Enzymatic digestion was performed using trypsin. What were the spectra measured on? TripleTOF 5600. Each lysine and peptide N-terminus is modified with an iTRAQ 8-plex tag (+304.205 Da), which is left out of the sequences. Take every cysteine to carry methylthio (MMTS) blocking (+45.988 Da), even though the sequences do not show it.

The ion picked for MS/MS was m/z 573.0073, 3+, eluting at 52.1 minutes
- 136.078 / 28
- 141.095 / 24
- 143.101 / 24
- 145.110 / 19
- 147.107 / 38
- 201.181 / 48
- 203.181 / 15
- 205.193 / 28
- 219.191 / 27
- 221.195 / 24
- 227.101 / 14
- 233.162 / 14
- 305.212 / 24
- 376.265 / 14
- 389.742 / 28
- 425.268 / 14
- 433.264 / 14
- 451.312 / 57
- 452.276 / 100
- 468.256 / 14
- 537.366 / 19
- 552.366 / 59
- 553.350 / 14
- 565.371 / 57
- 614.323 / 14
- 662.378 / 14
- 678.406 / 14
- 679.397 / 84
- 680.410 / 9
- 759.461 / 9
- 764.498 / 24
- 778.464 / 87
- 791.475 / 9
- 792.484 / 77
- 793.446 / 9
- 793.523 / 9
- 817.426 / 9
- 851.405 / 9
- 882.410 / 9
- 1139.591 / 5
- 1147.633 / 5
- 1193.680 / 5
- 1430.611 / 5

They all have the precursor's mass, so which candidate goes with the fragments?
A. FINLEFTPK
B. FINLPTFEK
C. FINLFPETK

C fits best.

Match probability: 99%
Labelled peaks: 451.312 y1 +K, 552.366 y2 +T, 778.464 y4 +PE, 389.742 y4++, 452.276 b1 +F, 565.371 b2 +I, 679.397 b3 +N, 792.484 b4 +L, 662.378 b3-NH3, 1147.633 b7-H2O, 537.366 a2, 764.498 a4, 227.101 int PE, 305.212 whole tag